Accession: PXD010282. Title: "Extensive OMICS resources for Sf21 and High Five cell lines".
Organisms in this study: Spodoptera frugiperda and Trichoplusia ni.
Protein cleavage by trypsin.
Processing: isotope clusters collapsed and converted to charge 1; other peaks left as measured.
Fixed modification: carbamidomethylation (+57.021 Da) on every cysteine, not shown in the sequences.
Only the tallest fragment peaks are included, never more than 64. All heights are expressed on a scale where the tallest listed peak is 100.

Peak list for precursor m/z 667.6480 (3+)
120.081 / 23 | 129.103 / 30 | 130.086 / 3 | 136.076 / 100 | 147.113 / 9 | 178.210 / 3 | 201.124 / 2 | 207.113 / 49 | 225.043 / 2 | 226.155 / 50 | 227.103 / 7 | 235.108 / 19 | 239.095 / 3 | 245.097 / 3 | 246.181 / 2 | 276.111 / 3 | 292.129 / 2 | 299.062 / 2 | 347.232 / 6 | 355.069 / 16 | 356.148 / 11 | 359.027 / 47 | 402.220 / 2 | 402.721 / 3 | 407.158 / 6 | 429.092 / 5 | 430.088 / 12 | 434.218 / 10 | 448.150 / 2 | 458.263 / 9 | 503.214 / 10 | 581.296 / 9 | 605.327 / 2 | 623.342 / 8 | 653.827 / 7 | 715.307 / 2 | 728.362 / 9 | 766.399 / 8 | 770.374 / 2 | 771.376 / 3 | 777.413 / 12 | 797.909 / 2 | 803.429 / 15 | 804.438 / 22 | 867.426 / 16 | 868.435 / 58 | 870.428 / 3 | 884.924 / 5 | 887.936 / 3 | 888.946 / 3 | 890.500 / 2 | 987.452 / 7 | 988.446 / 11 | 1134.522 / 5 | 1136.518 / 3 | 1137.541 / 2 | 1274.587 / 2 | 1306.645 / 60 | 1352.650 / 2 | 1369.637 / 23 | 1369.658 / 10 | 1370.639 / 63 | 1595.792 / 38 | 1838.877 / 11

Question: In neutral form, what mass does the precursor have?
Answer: That works out to 1999.922 Da: (m/z − 1.00728) × 3.

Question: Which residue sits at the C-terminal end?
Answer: Lysine (K).

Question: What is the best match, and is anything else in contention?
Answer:
1. YAGDPKPEEFPM(ox)FESLK	99%

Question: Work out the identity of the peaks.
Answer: 120.08 -> imm. F, 129.10 -> y1-18, 130.09 -> y1-17, 136.08 -> imm. Y, 147.11 -> y1, 207.11 -> a2, 235.11 -> b2, 292.13 -> b3, 347.23 -> y3, 356.15 -> internal PEE, 402.22 -> y7-64^2, 402.72 -> y7-64^2 isotope, 407.16 -> b4, 434.22 -> y7^2, 458.26 -> y4-18, 503.21 -> internal PEEF, 581.30 -> internal PKPEE, 605.33 -> y5-18, 623.34 -> y5, 728.36 -> internal PKPEEF, 770.37 -> y6, 797.91 -> y13^2, 803.43 -> y7-64, 867.43 -> y7, 987.45 -> b9, 1134.52 -> b10, 1369.64 -> y11

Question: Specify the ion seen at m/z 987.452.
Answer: The signal at m/z 987.452 is annotated b9: the first 9 residues (YAGDPKPEE), charge 1+.